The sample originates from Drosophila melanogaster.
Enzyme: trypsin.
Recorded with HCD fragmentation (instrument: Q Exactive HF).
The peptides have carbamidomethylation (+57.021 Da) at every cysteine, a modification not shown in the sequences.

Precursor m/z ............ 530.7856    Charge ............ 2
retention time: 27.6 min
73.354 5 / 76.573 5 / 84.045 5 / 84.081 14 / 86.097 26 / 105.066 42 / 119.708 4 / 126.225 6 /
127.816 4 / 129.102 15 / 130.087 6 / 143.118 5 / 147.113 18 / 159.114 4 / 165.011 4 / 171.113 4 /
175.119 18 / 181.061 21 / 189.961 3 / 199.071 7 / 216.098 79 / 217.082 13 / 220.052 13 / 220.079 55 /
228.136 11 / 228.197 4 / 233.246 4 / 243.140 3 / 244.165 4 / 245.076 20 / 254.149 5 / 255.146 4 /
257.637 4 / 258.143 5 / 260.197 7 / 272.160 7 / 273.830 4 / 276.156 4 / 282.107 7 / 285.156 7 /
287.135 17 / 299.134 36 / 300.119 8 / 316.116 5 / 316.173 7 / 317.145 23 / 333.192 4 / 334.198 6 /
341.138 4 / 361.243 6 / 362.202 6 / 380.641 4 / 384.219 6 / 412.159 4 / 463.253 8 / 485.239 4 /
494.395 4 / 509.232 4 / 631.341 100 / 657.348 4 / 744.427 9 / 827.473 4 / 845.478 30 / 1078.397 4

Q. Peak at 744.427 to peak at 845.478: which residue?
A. The spacing comes out at 101.051. That corresponds to threonine (T), residue mass 101.048.

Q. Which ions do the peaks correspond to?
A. {"147.11": "y1 +K", "362.20": "y3 +SQ", "463.25": "y4 +T", "631.34": "y6 +PA", "316.17": "y6^2", "744.43": "y7 +L", "845.48": "y8 +T", "216.10": "b2 +SQ", "317.15": "b3 +T", "129.10": "y1-H2O", "130.09": "y1-NH3", "258.14": "y2-NH3", "827.47": "y8-H2O", "199.07": "b2-NH3", "299.13": "b3-H2O", "300.12": "b3-NH3", "485.24": "internal-PATSQ", "84.05": "imm. Q-NH3", "84.08": "imm. K-NH3", "86.10": "imm. L/I"}

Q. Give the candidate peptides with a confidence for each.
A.
1. SQTLPATSQK - 0.99

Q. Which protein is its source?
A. Spectrin beta chain (beta-Spec, Q00963), residues 2268 to 2277; the same sequence is also encoded elsewhere (other genes: 1).

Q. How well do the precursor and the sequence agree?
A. Compared with the calculated m/z (530.7853), the error amounts to +0.6 ppm.

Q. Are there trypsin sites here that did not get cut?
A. No, none.

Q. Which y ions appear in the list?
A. y1, y3, y4, y6, y7 and y8.